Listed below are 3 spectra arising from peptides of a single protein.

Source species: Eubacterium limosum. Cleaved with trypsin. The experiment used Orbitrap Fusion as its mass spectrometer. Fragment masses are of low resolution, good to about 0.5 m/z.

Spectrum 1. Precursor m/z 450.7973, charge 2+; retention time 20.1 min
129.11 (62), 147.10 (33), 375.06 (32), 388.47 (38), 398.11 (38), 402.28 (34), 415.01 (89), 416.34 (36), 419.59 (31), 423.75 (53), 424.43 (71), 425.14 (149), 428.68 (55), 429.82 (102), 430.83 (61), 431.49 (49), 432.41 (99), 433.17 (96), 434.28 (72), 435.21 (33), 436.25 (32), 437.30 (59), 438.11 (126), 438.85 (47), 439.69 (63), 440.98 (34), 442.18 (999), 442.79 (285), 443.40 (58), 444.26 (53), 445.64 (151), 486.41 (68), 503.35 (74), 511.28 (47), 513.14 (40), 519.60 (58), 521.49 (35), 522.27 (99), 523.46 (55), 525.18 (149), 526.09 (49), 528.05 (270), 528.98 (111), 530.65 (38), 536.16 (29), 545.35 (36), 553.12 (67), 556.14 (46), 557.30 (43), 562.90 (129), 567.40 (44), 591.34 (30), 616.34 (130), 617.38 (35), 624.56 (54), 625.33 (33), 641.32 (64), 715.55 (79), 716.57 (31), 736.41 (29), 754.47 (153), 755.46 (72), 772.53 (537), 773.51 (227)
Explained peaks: 147.10 (y1 +K), 402.28 (y4 +AAL), 503.35 (y5 +T), 616.34 (y6 +L), 715.55 (y7 +V), 772.53 (y8 +G), 754.47 (b8), 129.11 (y1-H2O), 736.41 (b8-H2O), 442.18 (p-H2O 2+), 617.38 (y6 M+1), 716.57 (y7 M+1), 773.51 (y8 M+1)
Proposed peptide: KGVLTAALK
Confidence: 0.99
Lower-ranked matches: none in contention

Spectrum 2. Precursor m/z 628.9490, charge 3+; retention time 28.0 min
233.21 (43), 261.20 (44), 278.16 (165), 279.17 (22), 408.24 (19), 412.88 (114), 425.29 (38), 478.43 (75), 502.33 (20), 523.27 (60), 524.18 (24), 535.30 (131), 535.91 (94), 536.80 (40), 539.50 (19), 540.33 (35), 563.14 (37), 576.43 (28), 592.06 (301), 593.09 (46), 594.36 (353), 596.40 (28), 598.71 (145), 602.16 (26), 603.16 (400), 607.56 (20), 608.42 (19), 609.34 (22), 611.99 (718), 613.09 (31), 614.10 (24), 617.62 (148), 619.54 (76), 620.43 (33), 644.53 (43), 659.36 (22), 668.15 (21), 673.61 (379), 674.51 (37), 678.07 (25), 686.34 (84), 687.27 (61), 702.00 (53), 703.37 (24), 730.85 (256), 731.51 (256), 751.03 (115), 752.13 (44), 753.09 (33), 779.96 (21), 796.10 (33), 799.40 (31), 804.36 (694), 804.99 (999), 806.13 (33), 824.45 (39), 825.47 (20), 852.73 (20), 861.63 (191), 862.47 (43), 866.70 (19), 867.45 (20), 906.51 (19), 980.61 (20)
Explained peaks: 824.45 (y7), 412.88 (y7 2+), 478.43 (y8 2+ +M), 535.30 (y9 2+ +N), 592.06 (y10 2+ +L), 673.61 (y11 2+ +Y), 730.85 (y12 2+ +D), 804.36 (y13 2+ +F), 861.63 (y14 2+ +N), 278.16 (b2 +YN), 425.29 (b3 +F), 540.33 (b4 +D), 703.37 (b5 +Y), 686.34 (b5-NH3), 799.40 (b6-NH3), 825.47 (y7 M+1)
Proposed peptide: YNFDYLNMPQEHSAR
Confidence: 0.99
Lower-ranked matches: none in contention

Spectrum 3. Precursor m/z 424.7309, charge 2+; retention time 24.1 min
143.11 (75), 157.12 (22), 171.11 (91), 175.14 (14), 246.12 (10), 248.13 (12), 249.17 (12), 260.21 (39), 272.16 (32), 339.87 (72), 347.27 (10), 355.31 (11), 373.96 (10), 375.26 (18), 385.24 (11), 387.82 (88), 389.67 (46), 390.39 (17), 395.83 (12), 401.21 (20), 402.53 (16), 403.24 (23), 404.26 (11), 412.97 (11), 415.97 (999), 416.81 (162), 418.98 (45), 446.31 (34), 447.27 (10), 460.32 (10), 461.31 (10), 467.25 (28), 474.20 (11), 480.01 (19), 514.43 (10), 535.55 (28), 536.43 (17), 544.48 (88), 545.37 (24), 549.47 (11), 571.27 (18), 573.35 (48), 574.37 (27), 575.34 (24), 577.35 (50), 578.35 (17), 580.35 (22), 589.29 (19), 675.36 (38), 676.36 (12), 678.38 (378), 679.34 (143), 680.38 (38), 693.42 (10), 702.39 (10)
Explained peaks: 260.21 (y2 +LK), 577.35 (y5 +MAD), 678.38 (y6 +T), 339.87 (y6 2+), 171.11 (b2 +GI), 272.16 (b3 +T), 403.24 (b4 +M), 143.11 (a2), 415.97 (p-H2O 2+), 578.35 (y5 M+1), 679.34 (y6 M+1)
Proposed peptide: GITMADLK
Confidence: 0.99
Lower-ranked matches: none in contention

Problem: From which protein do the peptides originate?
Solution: Phenylalanine--tRNA ligase alpha subunit (pheS, A0AAC9W4K5).

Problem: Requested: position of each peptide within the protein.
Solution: KGVLTAALK (36-44), YNFDYLNMPQEHSAR (139-153), GITMADLK (219-226).

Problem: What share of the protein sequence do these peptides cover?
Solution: Covered: 32 of 340 residues = 9%.